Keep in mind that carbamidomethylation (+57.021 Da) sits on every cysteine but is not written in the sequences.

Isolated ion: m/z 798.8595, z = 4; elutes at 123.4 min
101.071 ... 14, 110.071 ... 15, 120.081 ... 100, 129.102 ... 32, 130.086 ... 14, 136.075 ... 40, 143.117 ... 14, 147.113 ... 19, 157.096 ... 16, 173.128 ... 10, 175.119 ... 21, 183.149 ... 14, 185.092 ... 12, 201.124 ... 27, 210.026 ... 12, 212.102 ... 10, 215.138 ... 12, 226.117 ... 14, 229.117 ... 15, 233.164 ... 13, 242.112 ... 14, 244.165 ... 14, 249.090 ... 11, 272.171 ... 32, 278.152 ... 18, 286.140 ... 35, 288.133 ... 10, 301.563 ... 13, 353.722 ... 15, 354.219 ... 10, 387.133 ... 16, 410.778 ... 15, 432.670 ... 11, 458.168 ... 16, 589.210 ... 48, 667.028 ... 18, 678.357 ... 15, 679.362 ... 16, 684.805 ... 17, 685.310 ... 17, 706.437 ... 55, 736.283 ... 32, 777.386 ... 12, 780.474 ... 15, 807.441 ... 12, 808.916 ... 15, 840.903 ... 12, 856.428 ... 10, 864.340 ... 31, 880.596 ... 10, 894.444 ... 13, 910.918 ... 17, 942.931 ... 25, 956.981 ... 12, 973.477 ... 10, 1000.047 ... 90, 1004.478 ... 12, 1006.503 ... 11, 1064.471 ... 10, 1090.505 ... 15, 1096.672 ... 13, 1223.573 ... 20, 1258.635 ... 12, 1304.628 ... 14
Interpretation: CPEAMFQPSFLGM[Oxidation]ESAGIHETTYNSIMK
Confidence: strong, 90%
Could also be: none found
Formula: C138H210N34O45S4 | Mass error: +0.5 ppm | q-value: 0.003 | Order not shown by the fragments: C1-E3, P8-L11, G12-M13, E14-I18, H19-T21, T22-I26
Peak identities: 101.07 imm Q, 110.07 imm H, 120.08 imm F, 129.10 y1-H2O, 130.09 y1-NH3, 136.08 imm Y, 147.11 y1, 278.15 y2, 387.13 b3, 458.17 b4, 589.21 b5, 736.28 b6, 840.90 y15(2+), 856.43 y7, 864.34 b7, 942.93 y17(2+), 1064.47 y19-NH3(2+), 1223.57 y10

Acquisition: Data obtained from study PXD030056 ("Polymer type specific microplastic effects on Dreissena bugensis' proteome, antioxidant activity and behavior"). The sample was prepared from Dreissena rostriformis bugensis. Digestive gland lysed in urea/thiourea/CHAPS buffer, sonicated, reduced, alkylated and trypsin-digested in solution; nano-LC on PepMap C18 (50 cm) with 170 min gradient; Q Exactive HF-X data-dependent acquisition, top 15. Sample details: material: digestive gland. Digestion was done with trypsin. Instrument: Q Exactive HF-X.